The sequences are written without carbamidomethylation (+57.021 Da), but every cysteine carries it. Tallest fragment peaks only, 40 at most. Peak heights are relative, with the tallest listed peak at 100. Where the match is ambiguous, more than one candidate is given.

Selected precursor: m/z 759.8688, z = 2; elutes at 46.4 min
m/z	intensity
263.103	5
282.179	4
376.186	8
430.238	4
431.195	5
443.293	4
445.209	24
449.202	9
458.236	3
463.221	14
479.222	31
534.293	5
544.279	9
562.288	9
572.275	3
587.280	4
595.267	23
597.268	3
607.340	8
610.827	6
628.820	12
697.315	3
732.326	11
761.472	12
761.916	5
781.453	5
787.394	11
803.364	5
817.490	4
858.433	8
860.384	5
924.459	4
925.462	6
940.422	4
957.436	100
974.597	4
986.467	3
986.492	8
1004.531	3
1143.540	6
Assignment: FDISVPGAHPCYR
Assignment confidence: almost certain
Other contenders: none
Precursor error: +9.6 ppm; Bonds covered: 8 of 12; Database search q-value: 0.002; Measured neutral mass: 1517.723 Da; Peptide ends: one end was not made by the enzyme; Residues whose order the peaks leave open: F1-D2, P10-R13
Peaks accounted for: 595.27 [y4] | 732.33 [y5] | 803.36 [y6] | 860.38 [y7] | 957.44 [y8] | 479.22 [y8++] | 1143.54 [y10] | 572.28 [y10++] | 628.82 [y11++] | 263.10 [b2] | 376.19 [b3] | 463.22 [b4] | 562.29 [b5] | 787.39 [b8] | 924.46 [b9] | 445.21 [b4-H2O] | 544.28 [b5-H2O] | 534.29 [a5]

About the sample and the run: Species sampled: Adineta vaga. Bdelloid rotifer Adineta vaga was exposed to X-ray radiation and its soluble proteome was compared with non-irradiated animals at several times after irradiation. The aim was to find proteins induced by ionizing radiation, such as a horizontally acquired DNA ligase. Sample details: material: whole animal soluble protein extract. Peptides were generated by digestion with trypsin. MS used: timsTOF Pro.